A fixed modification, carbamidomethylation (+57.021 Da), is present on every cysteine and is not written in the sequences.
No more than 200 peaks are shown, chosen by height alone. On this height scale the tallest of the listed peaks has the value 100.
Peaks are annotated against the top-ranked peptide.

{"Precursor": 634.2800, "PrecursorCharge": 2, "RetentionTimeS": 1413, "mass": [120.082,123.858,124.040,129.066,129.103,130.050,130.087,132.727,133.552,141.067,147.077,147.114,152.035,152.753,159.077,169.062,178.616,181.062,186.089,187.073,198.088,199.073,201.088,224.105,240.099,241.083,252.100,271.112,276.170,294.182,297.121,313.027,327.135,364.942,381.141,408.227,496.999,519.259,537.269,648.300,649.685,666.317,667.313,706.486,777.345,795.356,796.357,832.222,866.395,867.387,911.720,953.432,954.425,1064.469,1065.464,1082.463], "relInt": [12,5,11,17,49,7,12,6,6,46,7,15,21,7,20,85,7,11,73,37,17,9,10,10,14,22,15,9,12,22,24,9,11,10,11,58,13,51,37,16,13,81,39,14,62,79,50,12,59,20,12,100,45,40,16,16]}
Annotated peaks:
mz,ion
147.114,y1
294.182,y2
408.227,y3
537.269,y4
666.317,y5
795.356,y6
866.395,y7
953.432,y8
1082.463,y9
186.089,b2
129.103,y1-H2O
130.087,y1-NH3
276.170,y2-H2O
519.259,y4-H2O
648.300,y5-H2O
777.345,y6-H2O
1064.469,y9-H2O
169.062,b2-NH3
297.121,b3-H2O
141.067,int SA-H2O
159.077,int SA
201.088,int AE
120.082,Imm-F
796.357,y6 13C
1065.464,y9-H2O 13C
Peptide: GQQ[Deamidated]SAEEENFK, 95%
Modifications: deamidation on Q3
Calculated monoisotopic mass: 1266.5364 Da
Error: +7.1 ppm
Cleavages seen: 9 of 10
Protein match: Mortality factor 4-like protein 2 (MORF4L2, Q15014)
Protein positions: 12-22
Species: Homo sapiens
Neutral mass: 1266.545 Da
Stretches of unproven order: G1-Q2

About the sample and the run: Species: Homo sapiens. Digestion protease: trypsin. The peptide ions were fragmented by HCD.